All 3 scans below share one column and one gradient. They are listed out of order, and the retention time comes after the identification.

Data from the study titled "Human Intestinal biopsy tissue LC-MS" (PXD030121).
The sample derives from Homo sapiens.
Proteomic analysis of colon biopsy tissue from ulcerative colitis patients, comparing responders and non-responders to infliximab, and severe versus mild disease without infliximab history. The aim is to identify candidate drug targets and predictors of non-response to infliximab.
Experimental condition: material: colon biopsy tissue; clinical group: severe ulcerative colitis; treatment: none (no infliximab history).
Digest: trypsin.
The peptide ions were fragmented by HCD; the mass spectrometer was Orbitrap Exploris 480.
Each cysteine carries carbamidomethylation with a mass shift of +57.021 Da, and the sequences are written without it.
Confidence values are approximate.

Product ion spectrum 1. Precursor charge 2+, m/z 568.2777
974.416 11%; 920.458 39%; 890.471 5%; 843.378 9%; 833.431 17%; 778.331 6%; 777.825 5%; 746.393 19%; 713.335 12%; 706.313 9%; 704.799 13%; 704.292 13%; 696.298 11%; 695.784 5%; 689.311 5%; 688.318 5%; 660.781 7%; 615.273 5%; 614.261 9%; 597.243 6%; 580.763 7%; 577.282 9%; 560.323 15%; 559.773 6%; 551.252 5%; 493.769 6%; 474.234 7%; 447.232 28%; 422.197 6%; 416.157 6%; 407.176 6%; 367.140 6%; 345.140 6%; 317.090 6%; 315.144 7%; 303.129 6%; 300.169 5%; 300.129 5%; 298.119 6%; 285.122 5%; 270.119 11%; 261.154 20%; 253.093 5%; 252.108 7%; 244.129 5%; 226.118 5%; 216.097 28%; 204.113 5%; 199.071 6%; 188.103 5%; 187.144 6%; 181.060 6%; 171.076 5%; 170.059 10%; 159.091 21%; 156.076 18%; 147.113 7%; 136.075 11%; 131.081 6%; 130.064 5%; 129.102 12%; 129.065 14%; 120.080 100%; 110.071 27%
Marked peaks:
  147.11 y1 +K
  261.15 y2 +N
  447.23 y3 +W
  560.32 y4 +L
  746.39 y5 +W
  833.43 y6 +S
  920.46 y7 +S
  216.10 b2 +TN
  303.13 b3 +S
  129.10 y1-H2O
  244.13 y2-NH3
  199.07 b2-NH3
  285.12 b3-H2O
  188.10 a2
  559.77 prec-NH3²⁺
  474.23 internal-SSWL
  159.09 imm W
Suggested sequence: TNSSWLWNK
Match confidence: confident
Eluted at 40.0 min

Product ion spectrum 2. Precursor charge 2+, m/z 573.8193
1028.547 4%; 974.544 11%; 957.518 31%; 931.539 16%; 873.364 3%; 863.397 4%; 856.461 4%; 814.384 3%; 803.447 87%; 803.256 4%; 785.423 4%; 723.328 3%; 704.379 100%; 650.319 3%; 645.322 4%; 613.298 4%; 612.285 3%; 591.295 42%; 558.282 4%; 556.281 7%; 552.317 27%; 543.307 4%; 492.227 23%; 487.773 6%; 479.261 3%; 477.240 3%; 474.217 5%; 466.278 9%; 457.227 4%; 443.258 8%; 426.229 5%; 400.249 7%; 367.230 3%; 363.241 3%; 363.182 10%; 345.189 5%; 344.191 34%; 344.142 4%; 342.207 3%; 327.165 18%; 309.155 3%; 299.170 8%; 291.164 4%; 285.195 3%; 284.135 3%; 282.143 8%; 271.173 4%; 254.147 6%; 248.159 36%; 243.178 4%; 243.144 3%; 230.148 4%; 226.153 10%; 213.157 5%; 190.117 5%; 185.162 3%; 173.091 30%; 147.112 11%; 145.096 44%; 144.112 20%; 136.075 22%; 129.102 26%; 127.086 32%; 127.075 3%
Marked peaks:
  147.11 y1 +K
  248.16 y2 +T
  363.18 y3 +D
  492.23 y4 +E
  591.30 y5 +V
  704.38 y6 +L
  803.45 y7 +V
  974.54 y8 +K(+43.01)
  487.77 y8²⁺
  173.09 b2 +TA
  344.19 b3 +K(+43.01)
  443.26 b4 +V
  129.10 y1-H2O
  230.15 y2-H2O
  474.22 y4-H2O
  957.52 y8-NH3
  479.26 y8-NH3²⁺
  1028.55 y9-NH3
  327.17 b3-NH3
  426.23 b4-NH3
  145.10 a2
  185.16 internal-VL-CO
  213.16 internal-VL
  243.14 internal-AK(+43.01)
  243.18 internal-K(+43.01)V-CO
  271.17 internal-K(+43.01)V
  344.14 internal-VED
  457.23 internal-LVED
Suggested sequence: TAK(+43.01)VLVEDTK
Match confidence: fairly confident
Eluted at 20.3 min

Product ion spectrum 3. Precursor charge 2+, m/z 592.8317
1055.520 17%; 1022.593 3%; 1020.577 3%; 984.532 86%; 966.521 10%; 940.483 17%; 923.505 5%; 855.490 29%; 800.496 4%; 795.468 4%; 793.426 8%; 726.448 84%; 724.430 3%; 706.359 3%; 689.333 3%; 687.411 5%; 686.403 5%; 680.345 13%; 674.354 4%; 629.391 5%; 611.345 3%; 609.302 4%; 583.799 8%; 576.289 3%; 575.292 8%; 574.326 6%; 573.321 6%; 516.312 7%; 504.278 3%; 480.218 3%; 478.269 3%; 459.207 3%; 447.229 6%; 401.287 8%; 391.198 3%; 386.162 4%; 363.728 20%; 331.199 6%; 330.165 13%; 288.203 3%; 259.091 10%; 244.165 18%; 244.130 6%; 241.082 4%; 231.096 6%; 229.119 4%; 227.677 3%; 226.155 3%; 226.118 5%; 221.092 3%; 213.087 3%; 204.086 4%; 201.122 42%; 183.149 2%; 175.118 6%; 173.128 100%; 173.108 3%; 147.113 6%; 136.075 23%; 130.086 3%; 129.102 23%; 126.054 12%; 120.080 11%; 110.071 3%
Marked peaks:
  175.12 y1 +R
  288.20 y2 +I
  401.29 y3 +L
  516.31 y4 +D
  629.39 y5 +L
  726.45 y6 +P
  363.73 y6²⁺
  855.49 y7 +E
  984.53 y8 +E
  201.12 b2 +TV
  330.17 b3 +E
  459.21 b4 +E
  966.52 y8-H2O
  173.13 a2
  229.12 internal-VE
  231.10 internal-EE-CO
  241.08 internal-EE-H2O
  259.09 internal-EE
Suggested sequence: TVEEPLDLIR
Match confidence: fairly confident
Eluted at 60.3 min